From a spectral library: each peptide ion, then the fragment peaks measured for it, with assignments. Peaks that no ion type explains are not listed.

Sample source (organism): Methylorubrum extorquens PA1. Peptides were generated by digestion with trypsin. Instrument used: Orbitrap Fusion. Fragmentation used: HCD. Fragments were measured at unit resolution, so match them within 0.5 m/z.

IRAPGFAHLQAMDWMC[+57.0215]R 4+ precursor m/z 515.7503
120.18 , 0.099 <imm F>
157.19 , 0.147 <y1-H2O>
159.19 , 0.490 <imm W>
175.14 , 0.086 <y1>
335.12 , 0.318 <y2>
425.85 , 0.458 <b8²⁺>
466.14 , 0.477 <y3>
467.13 , 0.142 <y3 M+1>
482.14 , 0.248 <b9²⁺>
546.46 , 1.000 <b10²⁺>
581.99 , 0.941 <b11²⁺>
652.23 , 0.217 <y4>
705.04 , 0.369 <b13²⁺>
713.39 , 0.158 <b7>
767.28 , 0.192 <y5>
850.51 , 0.157 <b8>
Confidence in the match: very high

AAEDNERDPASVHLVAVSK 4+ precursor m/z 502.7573
110.21 , 0.111 <imm H>
115.18 , 0.365 <a2>
129.22 , 0.267 <y1-H2O>
143.13 , 0.512 <b2>
234.24 , 0.196 <y2>
377.29 , 0.324 <y7²⁺>
498.63 , 0.124 <parent-H2O⁴⁺>
541.61 , 0.197 <y15³⁺>
554.38 , 0.266 <y11²⁺>
579.86 , 0.246 <y16³⁺>
616.62 , 0.651 <y6>
622.75 , 1.000 <y17³⁺>
628.52 , 0.107 <b12²⁺>
753.52 , 0.159 <y7 or b14²⁺>
Confidence in the match: very high